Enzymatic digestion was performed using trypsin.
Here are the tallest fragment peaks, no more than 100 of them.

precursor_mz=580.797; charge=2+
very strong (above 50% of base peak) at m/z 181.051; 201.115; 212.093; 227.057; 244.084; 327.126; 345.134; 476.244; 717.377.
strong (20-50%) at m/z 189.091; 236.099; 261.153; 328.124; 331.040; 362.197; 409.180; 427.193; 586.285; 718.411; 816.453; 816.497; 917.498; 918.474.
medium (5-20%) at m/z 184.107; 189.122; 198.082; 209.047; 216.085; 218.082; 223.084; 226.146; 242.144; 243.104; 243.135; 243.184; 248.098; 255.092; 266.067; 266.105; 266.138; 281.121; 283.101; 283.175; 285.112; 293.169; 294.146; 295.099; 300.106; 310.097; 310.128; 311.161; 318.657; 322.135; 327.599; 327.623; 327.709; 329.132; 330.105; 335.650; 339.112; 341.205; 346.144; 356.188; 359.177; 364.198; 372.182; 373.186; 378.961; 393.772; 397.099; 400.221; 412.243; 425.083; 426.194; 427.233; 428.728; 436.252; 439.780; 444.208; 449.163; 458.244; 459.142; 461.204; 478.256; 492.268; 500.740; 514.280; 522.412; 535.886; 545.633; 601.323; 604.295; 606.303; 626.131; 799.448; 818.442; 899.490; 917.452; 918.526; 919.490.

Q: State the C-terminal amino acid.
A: Residue: lysine (K).

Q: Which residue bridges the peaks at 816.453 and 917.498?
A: Gap of 101.045 observed, consistent with residue mass 101.048 for threonine (T).

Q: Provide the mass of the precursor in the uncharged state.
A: (m/z − 1.00728) × 2 = 1159.579 Da.

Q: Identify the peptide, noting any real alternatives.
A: DQTVLQNTGGK
Certainty: confident, 99%

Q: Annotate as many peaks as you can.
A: 261.153 [y3]; 294.146 [y6-NH3 2+]; 327.126 [b3-H2O]; 345.134 [b3]; 356.188 [internal LQN]; 362.197 [y4]; 400.221 [y8-NH3 2+]; 426.194 [b4-H2O]; 444.208 [b4]; 458.244 [y5-H2O]; 476.244 [y5]; 514.280 [y10-H2O 2+]; 586.285 [y6-H2O]; 604.295 [y6]; 717.377 [y7]; 816.453 [y8]; 899.490 [y9-H2O]; 917.498 [y9]

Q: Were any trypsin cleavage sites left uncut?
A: Missed cleavages: none.

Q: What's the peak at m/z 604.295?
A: The peak at m/z 604.295 is assigned to y6, which represents the last 6 residues (QNTGGK), charge 1+.

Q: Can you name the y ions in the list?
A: y3, y4, y5, y6, y7, y8 and y9.